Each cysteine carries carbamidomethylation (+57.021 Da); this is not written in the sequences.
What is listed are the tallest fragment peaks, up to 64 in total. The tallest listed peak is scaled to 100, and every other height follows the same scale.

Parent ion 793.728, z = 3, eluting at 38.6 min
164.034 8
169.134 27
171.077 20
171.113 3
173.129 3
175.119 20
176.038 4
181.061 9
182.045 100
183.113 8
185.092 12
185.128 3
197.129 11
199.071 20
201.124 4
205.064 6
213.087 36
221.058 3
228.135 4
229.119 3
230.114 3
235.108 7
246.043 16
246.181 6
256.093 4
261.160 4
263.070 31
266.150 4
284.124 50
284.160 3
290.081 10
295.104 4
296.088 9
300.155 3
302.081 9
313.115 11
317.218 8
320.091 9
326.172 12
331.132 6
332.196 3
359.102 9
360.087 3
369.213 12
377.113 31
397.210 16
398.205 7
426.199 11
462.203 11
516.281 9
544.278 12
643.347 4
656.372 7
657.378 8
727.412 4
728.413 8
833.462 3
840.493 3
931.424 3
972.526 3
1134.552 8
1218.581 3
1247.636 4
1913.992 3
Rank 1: DM(ox)GGLPDALFVIDADHEHIAVK (prob. 90%)
Mods: oxidation on M2 | Calculated monoisotopic mass: 2378.1576 Da | Matched intensity: 24% | Cleavages seen: 8 of 21 | Species: Vibrio anguillarum
Peak labels:
| m/z | ion |
|---|---|
| 199.071 | b2-CH4SO |
| 246.181 | y2 |
| 256.093 | b3-CH4SO |
| 263.070 | b2 |
| 302.081 | b3-H2O |
| 313.115 | b4-CH4SO |
| 317.218 | y3 |
| 320.091 | b3 |
| 359.102 | b4-H2O |
| 377.113 | b4 |
| 426.199 | b5-CH4SO |
| 833.462 | y7 |
| 1134.552 | y10 |
| 1247.636 | y11 |

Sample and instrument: Sampled organism(s): Vibrio anguillarum. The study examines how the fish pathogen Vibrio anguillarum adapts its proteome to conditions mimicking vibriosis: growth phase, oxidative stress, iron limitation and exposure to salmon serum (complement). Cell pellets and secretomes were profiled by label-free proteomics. Proteins were cut into peptides with trypsin. The mass spectrometer used was Q Exactive, with HCD as the fragmentation method.